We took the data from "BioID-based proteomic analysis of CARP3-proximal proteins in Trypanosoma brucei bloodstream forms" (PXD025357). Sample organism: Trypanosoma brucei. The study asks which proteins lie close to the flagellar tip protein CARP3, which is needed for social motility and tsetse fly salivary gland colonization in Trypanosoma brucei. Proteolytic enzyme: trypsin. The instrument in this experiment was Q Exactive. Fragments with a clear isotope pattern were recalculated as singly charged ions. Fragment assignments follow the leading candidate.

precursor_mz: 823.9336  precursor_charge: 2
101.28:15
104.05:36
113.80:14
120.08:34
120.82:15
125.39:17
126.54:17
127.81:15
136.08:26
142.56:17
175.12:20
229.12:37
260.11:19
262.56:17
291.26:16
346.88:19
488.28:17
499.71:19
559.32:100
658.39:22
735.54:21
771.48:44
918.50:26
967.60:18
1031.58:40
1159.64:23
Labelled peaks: y1 +R (175.12), y4 +EAL (488.28), y5 +A (559.32), y6 +V (658.39), y7 +L (771.48), y8 +M[Oxidation] (918.50), y9 +L (1031.58), y10 +Q (1159.64), b2 +LD (229.12), y9-CH4SO (967.60), internal MQ (260.11), imm. M (104.05)
Shortlist:
- LDMQQLM[Oxidation]LVAEALR, very high, 99%
Theoretical neutral mass: 1645.8531 Da
Error: -0.3 ppm
Matched intensity: 61%
Cleavages seen: 9 of 13
Protein match: Glycerol-3-phosphate dehydrogenase (Tb11.02.5280, Q384S7)
Neutral mass: 1645.853 Da
Residues the ladder does not order: L1-D2, M3-Q4, E11-L13